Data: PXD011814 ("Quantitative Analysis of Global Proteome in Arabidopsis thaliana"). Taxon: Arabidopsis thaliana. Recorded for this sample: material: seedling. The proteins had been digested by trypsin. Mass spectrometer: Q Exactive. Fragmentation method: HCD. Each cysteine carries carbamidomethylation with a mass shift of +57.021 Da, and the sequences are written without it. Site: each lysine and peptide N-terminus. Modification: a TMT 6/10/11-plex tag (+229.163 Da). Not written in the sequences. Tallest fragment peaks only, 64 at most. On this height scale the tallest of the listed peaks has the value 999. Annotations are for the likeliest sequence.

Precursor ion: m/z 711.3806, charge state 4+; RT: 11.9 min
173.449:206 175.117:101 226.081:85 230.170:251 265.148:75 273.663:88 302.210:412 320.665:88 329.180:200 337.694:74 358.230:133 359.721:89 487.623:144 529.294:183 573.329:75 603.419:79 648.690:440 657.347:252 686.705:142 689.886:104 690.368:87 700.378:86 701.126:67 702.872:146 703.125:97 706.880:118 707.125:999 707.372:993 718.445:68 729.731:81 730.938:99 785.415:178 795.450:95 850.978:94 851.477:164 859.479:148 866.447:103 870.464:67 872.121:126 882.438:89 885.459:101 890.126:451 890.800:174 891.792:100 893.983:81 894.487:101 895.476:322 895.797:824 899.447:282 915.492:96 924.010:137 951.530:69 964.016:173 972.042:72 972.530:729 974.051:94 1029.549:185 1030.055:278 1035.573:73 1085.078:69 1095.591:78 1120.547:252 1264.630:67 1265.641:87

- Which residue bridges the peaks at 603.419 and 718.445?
  Observed 115.026, residue mass 115.027, matched to aspartate (D).

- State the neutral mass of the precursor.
  Mass (neutral) 2841.493 Da, computed as (m/z − 1.00728) × 4.

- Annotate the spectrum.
  175.117 = y1; 603.419 = y3; 302.210 = y3 2+; 718.445 = y4; 359.721 = y4 2+; 730.938 = y8 2+; 487.623 = y8 3+; 795.450 = y9 2+; 859.479 = y10 2+; 573.329 = y10 3+; 924.010 = y11 2+; 972.530 = y12 2+; 648.690 = y12 3+; 1029.549 = y13 2+; 686.705 = y13 3+; 358.230 = b1; 529.294 = b3; 657.347 = b4; 785.415 = b5; 899.447 = b6; 870.464 = b11 2+; 1120.547 = b15 2+; 890.126 = b17 3+; 850.978 = y10-NH3 2+; 915.492 = y11-NH3 2+; 964.016 = y12-NH3 2+; 1085.078 = y14-NH3 2+; 882.438 = b6-NH3; 706.880 = prec-H2O 4+; 707.125 = prec-NH3 4+; 230.170 = intact tag; 707.372 = prec-NH3 4+ isotope; 851.477 = y10-NH3 2+ isotope; 1030.055 = y13 2+ isotope

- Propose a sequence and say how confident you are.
  QGNQQNPEQEKQQEDAKR 99%